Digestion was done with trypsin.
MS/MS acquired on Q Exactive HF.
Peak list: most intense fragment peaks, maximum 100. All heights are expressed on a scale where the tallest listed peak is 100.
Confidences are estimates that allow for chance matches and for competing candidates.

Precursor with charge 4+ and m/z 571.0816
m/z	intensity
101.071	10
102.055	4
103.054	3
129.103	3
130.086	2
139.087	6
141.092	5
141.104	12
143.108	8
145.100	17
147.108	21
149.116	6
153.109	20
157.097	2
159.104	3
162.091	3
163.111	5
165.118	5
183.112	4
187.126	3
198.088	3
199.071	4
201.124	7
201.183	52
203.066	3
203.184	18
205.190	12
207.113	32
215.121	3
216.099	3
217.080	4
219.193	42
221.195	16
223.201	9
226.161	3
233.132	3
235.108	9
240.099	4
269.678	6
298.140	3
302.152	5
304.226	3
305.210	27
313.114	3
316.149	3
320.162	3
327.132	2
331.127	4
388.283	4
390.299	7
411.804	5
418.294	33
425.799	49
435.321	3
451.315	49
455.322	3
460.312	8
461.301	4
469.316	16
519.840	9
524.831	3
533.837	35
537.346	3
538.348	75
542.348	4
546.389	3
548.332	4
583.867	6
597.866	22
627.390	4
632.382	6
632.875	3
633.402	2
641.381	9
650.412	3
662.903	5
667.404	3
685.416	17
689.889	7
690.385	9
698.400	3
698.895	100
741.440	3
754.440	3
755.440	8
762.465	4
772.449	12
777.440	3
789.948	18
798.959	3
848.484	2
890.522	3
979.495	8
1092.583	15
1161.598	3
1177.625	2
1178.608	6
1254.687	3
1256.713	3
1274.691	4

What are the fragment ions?
101.071 [imm. Q], 102.055 [imm. E], 183.112 [int LS-H2O], 198.088 [int QS-H2O], 199.071 [int SE-H2O], 201.124 [int LS], 203.066 [int SD], 207.113 [int SF-CO], 216.099 [int QS], 217.080 [int SE], 226.161 [y1^2], 235.108 [int SF], 269.678 [y2^2], 298.140 [int SDL-H2O], 305.210 [tag ion], 316.149 [int SDL], 390.299 [a1], 418.294 [b1], 425.799 [b2^2], 451.315 [y1], 460.312 [b3-H2O^2], 469.316 [b3^2], 524.831 [b4-H2O^2], 533.837 [b4^2], 538.348 [y2], 597.866 [b5^2], 632.382 [b6-H2O^2], 632.875 [b6-NH3^2], 641.381 [b6^2], 667.404 [y3-H2O], 685.416 [y3], 689.889 [b7-H2O^2], 690.385 [b7-NH3^2], 698.895 [b7^2], 754.440 [y4-H2O], 755.440 [b8^2], 772.449 [y4], 777.440 [int K(itraq8)SEQ], 789.948 [b9-H2O^2], 798.959 [b9^2]

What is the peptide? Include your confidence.
(itraq8)-IK(itraq8)SEQSDLSFSK(itraq8)
Estimated confidence: 0.99

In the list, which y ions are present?
y1, y2, y3 and y4.